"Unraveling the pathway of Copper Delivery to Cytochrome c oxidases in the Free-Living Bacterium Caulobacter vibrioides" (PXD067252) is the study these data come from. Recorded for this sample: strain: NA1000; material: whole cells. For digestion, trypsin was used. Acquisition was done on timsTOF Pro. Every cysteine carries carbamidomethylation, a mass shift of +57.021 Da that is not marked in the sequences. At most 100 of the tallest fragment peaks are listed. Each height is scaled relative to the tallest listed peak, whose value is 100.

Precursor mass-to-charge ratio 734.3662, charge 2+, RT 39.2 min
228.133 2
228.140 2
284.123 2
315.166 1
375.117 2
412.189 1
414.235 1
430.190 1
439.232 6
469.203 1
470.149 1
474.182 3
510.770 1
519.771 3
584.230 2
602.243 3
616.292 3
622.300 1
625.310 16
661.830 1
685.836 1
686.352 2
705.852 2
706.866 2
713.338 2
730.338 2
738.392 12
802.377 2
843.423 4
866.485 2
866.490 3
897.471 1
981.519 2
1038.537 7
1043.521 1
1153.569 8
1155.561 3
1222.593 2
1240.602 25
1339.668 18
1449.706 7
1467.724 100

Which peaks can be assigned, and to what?
mz,ion
439.232,y3
625.310,y4
738.392,y5
866.490,y6
981.519,y7
1038.537,y8
519.771,y8++
1153.569,y9
1240.602,y10
1339.668,y11
705.852,y12++
228.133,b3
315.166,b4
430.190,b5
602.243,b7
730.338,b8
843.423,b9
510.770,y8-H2O++
1222.593,y10-H2O
661.830,y11-NH3++
412.189,b5-H2O
469.203,b6-H2O
584.230,b7-H2O
1467.724,parent
375.117,int. SDGD
414.235,int. GDKI

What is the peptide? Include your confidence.
- GAVSDGDKIWTYR | 99%

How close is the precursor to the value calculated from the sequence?
m/z (calc) = 734.3650; error = +1.7 ppm.